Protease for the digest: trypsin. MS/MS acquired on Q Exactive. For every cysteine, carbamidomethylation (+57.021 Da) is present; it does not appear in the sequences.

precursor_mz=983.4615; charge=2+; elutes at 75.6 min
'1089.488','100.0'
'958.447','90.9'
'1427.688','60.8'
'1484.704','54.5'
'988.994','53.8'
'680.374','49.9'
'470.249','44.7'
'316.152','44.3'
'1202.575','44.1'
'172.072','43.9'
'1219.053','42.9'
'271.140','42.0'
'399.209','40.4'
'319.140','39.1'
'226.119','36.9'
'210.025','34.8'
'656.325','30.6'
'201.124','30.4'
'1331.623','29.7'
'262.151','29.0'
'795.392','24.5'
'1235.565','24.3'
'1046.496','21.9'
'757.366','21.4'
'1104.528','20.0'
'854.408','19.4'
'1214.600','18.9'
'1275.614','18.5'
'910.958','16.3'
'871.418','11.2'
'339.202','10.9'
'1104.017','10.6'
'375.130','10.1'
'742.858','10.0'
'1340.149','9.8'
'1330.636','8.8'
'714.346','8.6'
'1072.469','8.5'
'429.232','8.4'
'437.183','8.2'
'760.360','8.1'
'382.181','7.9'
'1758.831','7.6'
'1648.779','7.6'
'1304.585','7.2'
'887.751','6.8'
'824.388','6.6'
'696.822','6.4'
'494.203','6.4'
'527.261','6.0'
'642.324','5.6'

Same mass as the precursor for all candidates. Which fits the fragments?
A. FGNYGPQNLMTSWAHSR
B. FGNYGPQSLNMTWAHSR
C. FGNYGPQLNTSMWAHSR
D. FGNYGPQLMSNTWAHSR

D, that is, FGNYGPQLMSNTWAHSR.

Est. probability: 90%
Assigned peaks:
| m/z | ion |
|---|---|
| 262.151 | y2 |
| 399.209 | y3 |
| 470.249 | y4 |
| 656.325 | y5 |
| 757.366 | y6 |
| 871.418 | y7 |
| 958.447 | y8 |
| 1089.488 | y9 |
| 1202.575 | y10 |
| 1330.636 | y11 |
| 1427.688 | y12 |
| 714.346 | y12^2 |
| 1484.704 | y13 |
| 742.858 | y13^2 |
| 824.388 | y14^2 |
| 319.140 | b3 |
| 382.181 | y3-NH3 |
| 1072.469 | y9-NH3 |
| 172.072 | internal GN |
| 226.119 | internal PQ |
| 339.202 | internal PQL |